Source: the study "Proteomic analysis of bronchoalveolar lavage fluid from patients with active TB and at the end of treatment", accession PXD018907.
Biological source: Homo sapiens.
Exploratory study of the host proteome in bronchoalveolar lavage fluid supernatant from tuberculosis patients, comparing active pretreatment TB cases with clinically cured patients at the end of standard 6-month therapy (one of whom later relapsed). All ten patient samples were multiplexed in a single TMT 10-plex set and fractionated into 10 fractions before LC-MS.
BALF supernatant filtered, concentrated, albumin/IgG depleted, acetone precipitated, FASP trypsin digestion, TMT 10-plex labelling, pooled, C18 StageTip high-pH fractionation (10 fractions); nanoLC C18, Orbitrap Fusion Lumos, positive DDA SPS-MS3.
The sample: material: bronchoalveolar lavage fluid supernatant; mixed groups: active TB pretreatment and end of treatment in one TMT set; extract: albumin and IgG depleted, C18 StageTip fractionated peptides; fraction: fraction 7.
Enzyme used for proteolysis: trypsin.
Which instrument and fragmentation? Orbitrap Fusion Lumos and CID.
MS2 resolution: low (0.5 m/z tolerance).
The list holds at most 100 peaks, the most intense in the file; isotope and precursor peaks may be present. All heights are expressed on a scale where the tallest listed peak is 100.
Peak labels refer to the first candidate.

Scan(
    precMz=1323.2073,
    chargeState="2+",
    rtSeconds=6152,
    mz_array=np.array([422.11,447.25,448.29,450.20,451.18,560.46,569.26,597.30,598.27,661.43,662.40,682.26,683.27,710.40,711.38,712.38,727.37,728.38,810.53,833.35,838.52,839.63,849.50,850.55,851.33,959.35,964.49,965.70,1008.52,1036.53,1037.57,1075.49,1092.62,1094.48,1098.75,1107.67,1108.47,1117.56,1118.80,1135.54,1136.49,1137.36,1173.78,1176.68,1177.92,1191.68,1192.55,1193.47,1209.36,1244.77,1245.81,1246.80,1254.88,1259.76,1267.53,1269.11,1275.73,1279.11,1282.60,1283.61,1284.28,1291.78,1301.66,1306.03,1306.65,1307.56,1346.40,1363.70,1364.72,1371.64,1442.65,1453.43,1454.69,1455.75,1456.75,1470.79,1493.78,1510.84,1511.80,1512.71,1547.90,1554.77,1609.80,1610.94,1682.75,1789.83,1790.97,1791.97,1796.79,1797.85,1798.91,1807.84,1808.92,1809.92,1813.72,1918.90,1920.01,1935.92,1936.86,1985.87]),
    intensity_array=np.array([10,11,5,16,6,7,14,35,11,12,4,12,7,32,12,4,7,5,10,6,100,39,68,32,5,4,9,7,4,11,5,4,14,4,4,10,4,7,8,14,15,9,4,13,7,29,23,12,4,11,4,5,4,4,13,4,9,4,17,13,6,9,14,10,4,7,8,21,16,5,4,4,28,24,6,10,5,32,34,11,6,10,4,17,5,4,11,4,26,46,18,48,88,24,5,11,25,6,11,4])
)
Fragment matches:
- y2 +AK[TMT6plex], 447.25
- y3 +I, 560.46
- y4 +T, 661.43
- y6 +GM, 849.50
- y7 +D, 964.49
- y8 +Q, 1092.62
- y9 +V, 1191.68
- y10 +D, 1306.65
- y11 +G, 1363.70
- y12 +F, 1510.84
- y13 +V, 1609.80
- y15 +PT, 1807.84
- y16 +Q, 1935.92
- y18++ +FI, 1098.75
- b2 +[TMT6plex]-GY, 450.20
- b3 +F, 597.30
- b4 +I, 710.40
- b5 +Q, 838.52
- b7 +PT, 1036.53
- b8 +V, 1135.54
- b9 +F, 1282.60
- b11 +GD, 1454.69
- b14 +VQD, 1796.79
- y8-NH3, 1075.49
- y9-H2O, 1173.78
- y12-NH3, 1493.78
- y15-H2O, 1789.83
- y15-NH3, 1790.97
- y16-NH3, 1918.90
- b8-H2O, 1117.56
- a2, 422.11
- a3, 569.26
- a5, 810.53
- a7, 1008.52
- a8, 1107.67
- y11++ or a4, 682.26
- y2 isotope, 448.29
- b2 isotope, 451.18
- b3 isotope, 598.27
- y4 isotope, 662.40
- b4 isotope, 711.38
- b5 isotope, 839.63
- y6 isotope, 850.55
- b7 isotope, 1037.57
- y9 isotope, 1192.55
- b9 isotope, 1283.61
- y11 isotope, 1364.72
- b11 isotope, 1455.75
- y12 isotope, 1511.80
- y15-NH3 isotope, 1791.97
Match: [TMT6plex]-GYFIQPTVFGDVQDGMTIAK[TMT6plex] [99%]
Molecular formula: C116[13C]8H191N25[15N]2O34S
Calculated mass: 2644.3977 Da
Precursor mass error: +0.9 ppm
Backbone bonds with an ion: 15 of 19
Protein: Aldehyde dehydrogenase, mitochondrial (ALDH2, P05091)
Protein positions: 395-414
Protein's organism: Homo sapiens
Residues the ladder does not order: G1-Y2, P6-T7, G15-M16, A19-K20